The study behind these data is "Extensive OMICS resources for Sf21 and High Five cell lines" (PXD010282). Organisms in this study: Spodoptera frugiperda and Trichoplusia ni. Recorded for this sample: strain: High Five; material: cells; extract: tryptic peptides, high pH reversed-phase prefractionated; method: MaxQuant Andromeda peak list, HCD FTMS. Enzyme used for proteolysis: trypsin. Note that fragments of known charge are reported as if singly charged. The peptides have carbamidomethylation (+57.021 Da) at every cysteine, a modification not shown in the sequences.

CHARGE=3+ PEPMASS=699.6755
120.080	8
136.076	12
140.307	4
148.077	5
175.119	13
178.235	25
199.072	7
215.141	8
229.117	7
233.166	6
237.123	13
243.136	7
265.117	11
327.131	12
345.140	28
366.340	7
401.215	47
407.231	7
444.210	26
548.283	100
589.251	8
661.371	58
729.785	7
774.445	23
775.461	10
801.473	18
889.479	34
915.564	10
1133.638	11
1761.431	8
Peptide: DTQVYGATGSDLDLLFPER
ID confidence: 0.90
Modified residues: none
Molecular formula: C92H141N23O33
Calculated mass: 2096.0062 Da
Precursor mass error: -0.7 ppm
Intensity explained: 69%
Order taken from the database: D1-Q3, Y5-L12, P17-E18
Peak annotations:
y4: 548.283
y5: 661.371
y3: 401.215
y7: 889.479
b3: 345.140
b4: 444.210
y6: 774.445
y1: 175.119
b3-H2O: 327.131
Imm-Y: 136.076
Imm-F: 120.080
DL internal: 229.117
b2-H2O: 199.072